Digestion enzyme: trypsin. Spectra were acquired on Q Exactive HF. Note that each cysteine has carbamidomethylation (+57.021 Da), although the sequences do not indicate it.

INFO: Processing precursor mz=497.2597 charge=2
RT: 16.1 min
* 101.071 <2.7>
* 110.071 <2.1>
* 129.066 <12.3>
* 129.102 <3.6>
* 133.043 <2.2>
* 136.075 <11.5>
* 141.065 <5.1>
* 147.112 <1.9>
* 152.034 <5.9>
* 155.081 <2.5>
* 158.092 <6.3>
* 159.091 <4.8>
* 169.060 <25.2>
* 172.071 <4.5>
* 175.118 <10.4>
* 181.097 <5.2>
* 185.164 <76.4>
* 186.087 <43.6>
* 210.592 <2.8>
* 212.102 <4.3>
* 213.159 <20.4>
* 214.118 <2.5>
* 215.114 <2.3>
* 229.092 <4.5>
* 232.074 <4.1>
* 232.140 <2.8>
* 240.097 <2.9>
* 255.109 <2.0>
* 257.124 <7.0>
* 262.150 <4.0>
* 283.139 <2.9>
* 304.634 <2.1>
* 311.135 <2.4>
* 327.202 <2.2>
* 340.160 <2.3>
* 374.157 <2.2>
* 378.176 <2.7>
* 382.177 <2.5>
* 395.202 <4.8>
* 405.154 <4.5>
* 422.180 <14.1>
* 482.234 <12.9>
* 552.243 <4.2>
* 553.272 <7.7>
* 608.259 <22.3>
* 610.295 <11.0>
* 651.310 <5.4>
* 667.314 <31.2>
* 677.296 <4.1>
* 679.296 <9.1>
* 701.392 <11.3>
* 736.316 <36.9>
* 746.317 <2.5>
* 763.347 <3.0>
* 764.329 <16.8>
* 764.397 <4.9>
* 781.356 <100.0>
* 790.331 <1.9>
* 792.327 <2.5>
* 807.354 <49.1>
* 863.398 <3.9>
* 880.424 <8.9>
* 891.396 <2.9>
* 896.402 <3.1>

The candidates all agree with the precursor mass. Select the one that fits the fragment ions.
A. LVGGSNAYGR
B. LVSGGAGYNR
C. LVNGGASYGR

(C)
Series b and y, matched ions: 8 for A, 4 for B and 11 for C.

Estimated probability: 99%
Peak assignments:
101.071  internal GA-CO
129.066  internal GA
136.075  Imm-Y
158.092  y1-NH3
172.071  internal NG
175.118  y1
185.164  a2
213.159  b2
214.118  internal VN
215.114  y2-NH3
229.092  internal NGG
232.140  y2
327.202  b3
378.176  y3-NH3
382.177  y8-H2O++
395.202  y3
482.234  y4
553.272  y5
610.295  y6
667.314  y7
763.347  y8-H2O
764.329  y8-NH3
781.356  y8
863.398  y9-NH3
880.424  y9
Another precursor seems to contribute: GQAGAWCSR, charge 2, m/z 496.72; its peaks: b2 186.087, b3 257.124, y2 262.150, y3 422.180, y4 608.259, y5 679.296, y6 736.316, y7 807.354